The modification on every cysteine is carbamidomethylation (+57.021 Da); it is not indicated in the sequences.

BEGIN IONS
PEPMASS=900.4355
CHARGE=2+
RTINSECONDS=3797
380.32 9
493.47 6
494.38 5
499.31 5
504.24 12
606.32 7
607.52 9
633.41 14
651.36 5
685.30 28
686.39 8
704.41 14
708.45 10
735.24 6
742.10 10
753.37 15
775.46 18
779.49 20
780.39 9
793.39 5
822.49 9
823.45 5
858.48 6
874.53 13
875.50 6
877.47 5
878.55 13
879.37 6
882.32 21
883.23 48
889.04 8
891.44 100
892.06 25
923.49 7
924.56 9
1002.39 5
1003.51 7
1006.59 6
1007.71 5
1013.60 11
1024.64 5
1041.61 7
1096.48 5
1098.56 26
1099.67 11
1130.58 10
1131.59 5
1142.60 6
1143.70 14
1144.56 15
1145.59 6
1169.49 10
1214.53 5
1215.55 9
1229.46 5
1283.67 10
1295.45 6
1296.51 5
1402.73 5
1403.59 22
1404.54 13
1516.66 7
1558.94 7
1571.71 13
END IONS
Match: QLCDNAGFDATNILNK(+6.02), confident, 99%
PTMs: a heavy SILAC label on K16
Precursor mass error: -2.8 ppm
Share of listed intensity explained: 46%
Bond coverage: 9 of 15
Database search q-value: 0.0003
Taxon: Mus musculus
Precursor neutral mass: 1798.856 Da
Residues whose order the peaks leave open: Q1-D4, F8-D9, L14-K16
Ions assigned:
| m/z | ion |
|---|---|
| 380.32 | y3 |
| 493.47 | y4 |
| 499.31 | b4-H2O |
| 607.52 | y5 |
| 633.41 | y12-H2O²⁺ |
| 685.30 | b6-NH3 |
| 686.39 | b6-NH3 iso1 |
| 708.45 | y6 |
| 779.49 | y7 |
| 780.39 | y7 iso1 |
| 877.47 | y8-NH3 |
| 891.44 | p-H2O²⁺ |
| 1003.51 | b9-H2O |
| 1024.64 | y9-NH3 |
| 1041.61 | y9 |
| 1098.56 | y10 |
| 1099.67 | y10 iso1 |
| 1169.49 | y11 |
| 1283.67 | y12 |
| 1402.73 | b13-H2O |
| 1403.59 | b13-NH3 |
| 1404.54 | b13-NH3 iso1 |
| 1516.66 | b14-NH3 |

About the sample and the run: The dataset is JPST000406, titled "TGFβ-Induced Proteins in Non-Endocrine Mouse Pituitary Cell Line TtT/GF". The sample was obtained from Mus musculus. The sample: strain: TtT/GF; material: cultured cells; silac mix: vehicle (light) and SB431542 TGFβ receptor I inhibitor (heavy); fraction: fraction 2. Digestion protease: trypsin. Spectra were acquired on LTQ Orbitrap. Expect fragment mass errors of up to 0.5 m/z.